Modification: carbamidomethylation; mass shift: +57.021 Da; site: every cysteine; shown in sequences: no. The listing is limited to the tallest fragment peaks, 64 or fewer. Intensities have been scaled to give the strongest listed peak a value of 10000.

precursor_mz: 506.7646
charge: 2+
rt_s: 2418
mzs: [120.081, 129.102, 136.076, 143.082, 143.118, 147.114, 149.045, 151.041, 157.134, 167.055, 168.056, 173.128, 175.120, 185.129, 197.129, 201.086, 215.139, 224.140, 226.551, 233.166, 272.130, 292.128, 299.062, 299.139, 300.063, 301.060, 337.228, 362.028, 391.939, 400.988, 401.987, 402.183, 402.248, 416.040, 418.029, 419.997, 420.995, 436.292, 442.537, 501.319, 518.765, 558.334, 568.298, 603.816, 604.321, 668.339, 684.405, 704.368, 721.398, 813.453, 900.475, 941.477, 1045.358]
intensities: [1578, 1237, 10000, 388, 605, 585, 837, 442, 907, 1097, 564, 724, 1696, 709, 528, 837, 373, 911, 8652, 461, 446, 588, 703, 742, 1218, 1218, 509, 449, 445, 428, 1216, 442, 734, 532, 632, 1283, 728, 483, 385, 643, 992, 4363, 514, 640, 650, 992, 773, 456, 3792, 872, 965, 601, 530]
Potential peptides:
  AGYYGVLNR: 99%
PTMs: none
Error: +0.9 ppm
Matched intensity: 37%
Observed mass: 1011.515 Da
Residues the ladder does not order: G2-Y3, L7-N8
Interpreted peaks: y1 at 175.120, y3 at 402.248, y4 at 501.319, y5 at 558.334, y6 at 721.398, y8 at 941.477, b3 at 292.128, y2-NH3 at 272.130, y6-NH3 at 704.368, imm. Y at 136.076

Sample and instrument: Biological source: Fomitopsis pinicola. Digestion enzyme: trypsin. MS instrument: Orbitrap Exploris 480.